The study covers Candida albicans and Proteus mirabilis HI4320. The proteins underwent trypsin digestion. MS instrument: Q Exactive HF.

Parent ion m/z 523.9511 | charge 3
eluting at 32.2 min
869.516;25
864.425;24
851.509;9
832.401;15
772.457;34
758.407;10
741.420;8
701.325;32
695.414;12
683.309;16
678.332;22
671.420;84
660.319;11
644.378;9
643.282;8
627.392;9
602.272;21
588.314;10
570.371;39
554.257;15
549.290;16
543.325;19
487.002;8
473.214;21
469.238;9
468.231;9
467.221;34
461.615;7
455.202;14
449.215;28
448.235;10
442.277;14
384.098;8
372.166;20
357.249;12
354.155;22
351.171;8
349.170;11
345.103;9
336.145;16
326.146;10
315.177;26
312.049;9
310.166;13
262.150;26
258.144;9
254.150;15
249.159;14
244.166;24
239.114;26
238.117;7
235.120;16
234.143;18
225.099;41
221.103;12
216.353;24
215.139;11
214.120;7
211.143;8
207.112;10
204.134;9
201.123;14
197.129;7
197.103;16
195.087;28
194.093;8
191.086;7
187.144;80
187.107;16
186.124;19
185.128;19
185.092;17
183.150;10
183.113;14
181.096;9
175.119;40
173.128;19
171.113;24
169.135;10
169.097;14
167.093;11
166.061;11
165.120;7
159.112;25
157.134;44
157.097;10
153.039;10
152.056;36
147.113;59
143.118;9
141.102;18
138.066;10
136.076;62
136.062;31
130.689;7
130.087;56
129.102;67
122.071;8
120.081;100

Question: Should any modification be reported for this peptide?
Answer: No modifications to list.

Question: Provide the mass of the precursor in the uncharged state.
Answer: Applying (m/z − 1.00728) × 3 yields 1568.831 Da.

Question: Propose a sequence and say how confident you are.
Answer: FSHTIDPTTGRPIK
Posterior probability: 99%

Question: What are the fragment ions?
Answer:
m/z 120.081: imm. F
m/z 129.102: y1-H2O
m/z 130.087: y1-NH3
m/z 147.113: y1
m/z 207.112: a2
m/z 315.177: internal TGR
m/z 326.146: internal SHT
m/z 354.155: b3-H2O
m/z 357.249: y3
m/z 372.166: b3
m/z 455.202: b4-H2O
m/z 467.221: internal HTID
m/z 473.214: b4
m/z 570.371: y5
m/z 671.420: y6
m/z 683.309: b6-H2O
m/z 701.325: b6
m/z 851.509: y8-H2O
m/z 869.516: y8
Probably co-isolated: ALSVETVDSK, 2+, precursor 524.78. Ions: b2 185.128, y2 234.143, y3 349.170, y5 549.290, y6 678.332, y8 864.425